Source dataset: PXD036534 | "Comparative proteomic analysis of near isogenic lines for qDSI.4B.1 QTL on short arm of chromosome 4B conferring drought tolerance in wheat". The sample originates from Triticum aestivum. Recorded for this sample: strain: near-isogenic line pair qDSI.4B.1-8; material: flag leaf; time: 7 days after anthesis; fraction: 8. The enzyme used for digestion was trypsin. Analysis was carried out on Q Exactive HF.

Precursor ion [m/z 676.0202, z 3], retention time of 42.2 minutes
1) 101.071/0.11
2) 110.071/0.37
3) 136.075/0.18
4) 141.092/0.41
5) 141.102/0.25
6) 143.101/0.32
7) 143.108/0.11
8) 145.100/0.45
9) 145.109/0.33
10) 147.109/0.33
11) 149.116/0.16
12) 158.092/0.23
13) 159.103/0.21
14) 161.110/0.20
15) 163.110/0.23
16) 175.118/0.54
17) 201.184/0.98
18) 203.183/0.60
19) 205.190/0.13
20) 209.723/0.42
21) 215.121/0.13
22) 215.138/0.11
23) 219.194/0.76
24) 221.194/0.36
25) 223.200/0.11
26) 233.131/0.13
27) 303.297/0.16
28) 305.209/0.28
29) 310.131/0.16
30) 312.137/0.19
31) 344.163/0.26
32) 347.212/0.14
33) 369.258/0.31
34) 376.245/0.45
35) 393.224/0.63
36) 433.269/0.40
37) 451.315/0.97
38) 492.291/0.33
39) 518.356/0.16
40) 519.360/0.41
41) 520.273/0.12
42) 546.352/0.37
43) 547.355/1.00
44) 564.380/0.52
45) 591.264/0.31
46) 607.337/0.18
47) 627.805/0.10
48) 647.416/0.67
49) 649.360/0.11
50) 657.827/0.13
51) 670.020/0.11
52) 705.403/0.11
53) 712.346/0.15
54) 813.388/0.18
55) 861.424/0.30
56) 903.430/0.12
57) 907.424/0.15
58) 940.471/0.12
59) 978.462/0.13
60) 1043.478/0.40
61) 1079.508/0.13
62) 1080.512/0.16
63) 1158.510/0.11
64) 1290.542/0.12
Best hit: [iTRAQ8plex]-K[iTRAQ8plex]MDTETFGDFAR, very strong, 99%
PTMs: an iTRAQ 8-plex tag on the N-terminus and an iTRAQ 8-plex tag on K1
Calculated monoisotopic mass: 2025.0451 Da
Intensity explained: 17%
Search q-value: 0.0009
Source protein: DFDF domain-containing protein (CFC21_033295, A0A9R1F174)
Location: 556-567
Taxon: Triticum aestivum
Measured neutral mass: 2025.039 Da
Annotated peaks: y1 (175.118); y3 (393.224); y6 (712.346); y7 (813.388); y9 (1043.478); y10 (1158.510); b1++ (369.258); b3++ (492.291); b5++ (607.337); y1-NH3 (158.092); p-H2O+++ (670.020)